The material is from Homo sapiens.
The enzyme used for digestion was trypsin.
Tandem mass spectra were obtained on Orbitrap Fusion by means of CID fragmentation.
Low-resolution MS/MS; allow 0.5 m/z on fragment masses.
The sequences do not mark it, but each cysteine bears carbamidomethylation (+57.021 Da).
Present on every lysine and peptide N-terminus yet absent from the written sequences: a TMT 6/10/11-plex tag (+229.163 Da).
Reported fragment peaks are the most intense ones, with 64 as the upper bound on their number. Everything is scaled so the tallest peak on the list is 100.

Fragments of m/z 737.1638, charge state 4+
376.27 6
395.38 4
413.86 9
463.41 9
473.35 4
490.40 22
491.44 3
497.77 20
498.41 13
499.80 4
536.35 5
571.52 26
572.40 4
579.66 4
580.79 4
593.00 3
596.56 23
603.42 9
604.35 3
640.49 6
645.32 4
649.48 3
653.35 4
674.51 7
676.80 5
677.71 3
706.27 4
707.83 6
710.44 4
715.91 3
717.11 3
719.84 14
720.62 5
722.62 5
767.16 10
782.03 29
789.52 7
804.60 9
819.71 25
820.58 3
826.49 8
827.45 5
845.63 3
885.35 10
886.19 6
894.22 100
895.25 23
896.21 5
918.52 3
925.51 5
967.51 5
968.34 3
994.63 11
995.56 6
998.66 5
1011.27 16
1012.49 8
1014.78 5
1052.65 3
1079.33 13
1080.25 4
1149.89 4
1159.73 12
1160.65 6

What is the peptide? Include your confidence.
ELPAWVSFPDVEKAEWLNK (99%)

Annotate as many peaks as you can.
- 376.27: y1
- 490.40: y2
- 603.42: y3
- 789.52: y4
- 918.52: y5
- 845.63: y10^2
- 894.22: y11^2
- 596.56: y11^3
- 1011.27: y13^2
- 640.49: b4
- 826.49: b5
- 413.86: b5^2
- 925.51: b6
- 463.41: b6^2
- 1159.73: b8
- 1014.78: b14^2
- 1079.33: b15^2
- 473.35: y2-NH3
- 994.63: b7-H2O
- 491.44: y2 iso1
- 604.35: y3 iso1
- 827.45: b5 iso1
- 995.56: b7-H2O iso1
- 1160.65: b8 iso1

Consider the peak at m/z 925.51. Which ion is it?
m/z 925.51 is assigned as b6, that is, the first 6 residues (ELPAWV), charge 1+.

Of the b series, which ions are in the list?
b4, b5, b6, b8, b14 and b15.